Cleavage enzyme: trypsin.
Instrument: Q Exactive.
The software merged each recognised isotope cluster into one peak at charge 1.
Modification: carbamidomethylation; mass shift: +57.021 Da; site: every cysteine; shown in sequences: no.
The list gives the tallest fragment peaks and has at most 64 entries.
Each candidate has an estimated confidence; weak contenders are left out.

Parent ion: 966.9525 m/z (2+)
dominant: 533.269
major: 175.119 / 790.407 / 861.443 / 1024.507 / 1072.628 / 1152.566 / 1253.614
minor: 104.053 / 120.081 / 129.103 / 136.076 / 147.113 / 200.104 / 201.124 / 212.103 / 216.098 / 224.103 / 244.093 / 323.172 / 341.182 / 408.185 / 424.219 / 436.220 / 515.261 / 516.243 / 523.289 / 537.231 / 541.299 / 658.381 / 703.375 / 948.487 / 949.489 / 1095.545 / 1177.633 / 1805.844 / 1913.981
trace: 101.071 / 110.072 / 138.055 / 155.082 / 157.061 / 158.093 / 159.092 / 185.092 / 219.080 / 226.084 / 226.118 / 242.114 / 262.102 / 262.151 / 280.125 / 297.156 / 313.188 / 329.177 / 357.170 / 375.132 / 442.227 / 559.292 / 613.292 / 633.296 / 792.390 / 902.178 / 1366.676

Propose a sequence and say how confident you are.
SSSMSSLTGAYASGIPSSSR
Confidence: very strong

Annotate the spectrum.
M immonium 104.053 | Y immonium 136.076 | b2-H2O+ 157.061 | y1-NH3+ 158.093 | y1+ 175.119 | internal-PS 185.092 | internal-SL 201.124 | internal-ASG 216.098 | internal-SM 219.080 | b3-H2O+ 244.093 | b3+ 262.102 | y2+ 262.151 | b4-H2O+ 375.132 | y4+ 436.220 | y5-H2O+ 515.261 | y5-NH3+ 516.243 | y5+ 533.269 | y7+ 703.375 | y8+ 790.407 | y9+ 861.443 | y10+ 1024.507 | y11+ 1095.545 | y12+ 1152.566 | y13+ 1253.614

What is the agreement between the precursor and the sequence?
Theoretical m/z = 966.9520, thus error = +0.5 ppm.

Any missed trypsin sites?
None present.

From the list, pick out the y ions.
y1, y2, y4, y5, y7, y8, y9, y10, y11, y12 and y13.

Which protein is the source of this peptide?
Nuclear envelope pore membrane protein POM 121 (POM121, Q96HA1), residues 391 to 410.